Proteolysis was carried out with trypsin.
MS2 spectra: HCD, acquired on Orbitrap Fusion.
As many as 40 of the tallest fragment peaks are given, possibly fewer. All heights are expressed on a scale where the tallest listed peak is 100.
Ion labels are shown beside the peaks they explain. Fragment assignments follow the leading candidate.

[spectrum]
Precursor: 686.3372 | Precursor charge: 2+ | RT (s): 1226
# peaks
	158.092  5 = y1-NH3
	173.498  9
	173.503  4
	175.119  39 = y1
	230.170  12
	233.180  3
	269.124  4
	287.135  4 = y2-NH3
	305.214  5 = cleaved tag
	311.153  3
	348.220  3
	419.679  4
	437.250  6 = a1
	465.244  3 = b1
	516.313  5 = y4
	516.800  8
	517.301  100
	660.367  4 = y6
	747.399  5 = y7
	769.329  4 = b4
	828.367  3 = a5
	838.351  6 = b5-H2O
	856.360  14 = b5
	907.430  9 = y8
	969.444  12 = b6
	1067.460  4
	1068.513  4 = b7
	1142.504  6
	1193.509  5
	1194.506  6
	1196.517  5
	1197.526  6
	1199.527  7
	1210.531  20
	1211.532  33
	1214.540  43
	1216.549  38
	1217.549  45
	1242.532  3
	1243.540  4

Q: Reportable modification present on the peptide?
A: Yes, as follows: a TMTpro tag on the N-terminus, carbamidomethylation on C1 and carbamidomethylation on C2.

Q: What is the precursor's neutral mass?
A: Mass (neutral) 1370.660 Da, computed as (m/z − 1.00728) × 2.

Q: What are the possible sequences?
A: [TMTpro]-C[Carbamidomethyl]C[Carbamidomethyl]SGSLVER - 0.99

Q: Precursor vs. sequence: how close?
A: The calculated m/z comes out at 686.3376, for an error of -0.6 ppm.

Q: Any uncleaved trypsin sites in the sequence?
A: None were missed.

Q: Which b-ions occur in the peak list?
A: b1, b4, b5, b6 and b7.

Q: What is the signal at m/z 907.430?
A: Ion: y8. m/z: 907.430. Corresponds to the last 8 residues (CSGSLVER), charge 1+.